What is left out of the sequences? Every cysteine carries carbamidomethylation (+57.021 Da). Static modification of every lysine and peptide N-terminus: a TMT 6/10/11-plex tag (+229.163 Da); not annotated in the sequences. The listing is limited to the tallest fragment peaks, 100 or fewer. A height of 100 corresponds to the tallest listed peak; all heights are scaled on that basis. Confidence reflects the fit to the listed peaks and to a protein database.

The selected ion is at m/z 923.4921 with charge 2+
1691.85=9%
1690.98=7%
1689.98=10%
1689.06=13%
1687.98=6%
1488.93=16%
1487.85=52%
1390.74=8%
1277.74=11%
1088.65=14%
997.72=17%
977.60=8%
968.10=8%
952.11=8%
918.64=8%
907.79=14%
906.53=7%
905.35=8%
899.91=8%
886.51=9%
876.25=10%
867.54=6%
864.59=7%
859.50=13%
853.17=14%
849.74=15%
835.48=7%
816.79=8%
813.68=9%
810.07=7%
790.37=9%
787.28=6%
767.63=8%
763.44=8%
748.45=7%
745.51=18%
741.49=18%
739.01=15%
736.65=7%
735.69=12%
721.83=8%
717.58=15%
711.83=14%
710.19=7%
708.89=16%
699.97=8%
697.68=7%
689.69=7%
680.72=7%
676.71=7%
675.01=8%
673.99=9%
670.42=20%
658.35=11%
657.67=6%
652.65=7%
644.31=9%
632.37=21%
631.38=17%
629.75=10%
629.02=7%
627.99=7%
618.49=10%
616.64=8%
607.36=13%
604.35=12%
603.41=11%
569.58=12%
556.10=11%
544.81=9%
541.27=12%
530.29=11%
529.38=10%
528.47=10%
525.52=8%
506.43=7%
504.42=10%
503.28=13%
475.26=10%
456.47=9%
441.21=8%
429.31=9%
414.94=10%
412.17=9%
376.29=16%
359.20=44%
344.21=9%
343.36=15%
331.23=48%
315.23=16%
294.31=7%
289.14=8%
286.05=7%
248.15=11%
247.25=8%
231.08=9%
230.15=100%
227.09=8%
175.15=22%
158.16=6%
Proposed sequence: EPLTAQQLETTTER (prob. 0.99)
Mods: only the fixed ones; Formula: C75[13C]4H133N20[15N]O29; Share of listed intensity explained: 24%; Bond coverage: 10 of 13; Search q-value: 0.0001; From protein: Coiled-coil and C2 domain-containing protein 1A (CC2D1A, Q6P1N0); Position in protein: 792-805
Matched peaks:
- y1-NH3, 158.16
- y1, 175.15
- a1, 331.23
- b1, 359.20
- y4, 506.43
- y5, 607.36
- b4, 670.42
- b5, 741.49
- y8, 977.60
- b7, 997.72
- y11, 1277.74
- y12, 1390.74
- y13, 1487.85
- y13 13C, 1488.93

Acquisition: Material from Homo sapiens was analysed. Enzymatic digestion was performed using trypsin. Which instrument and fragmentation? Orbitrap Fusion and HCD. Fragment masses are of low resolution, good to about 0.5 m/z.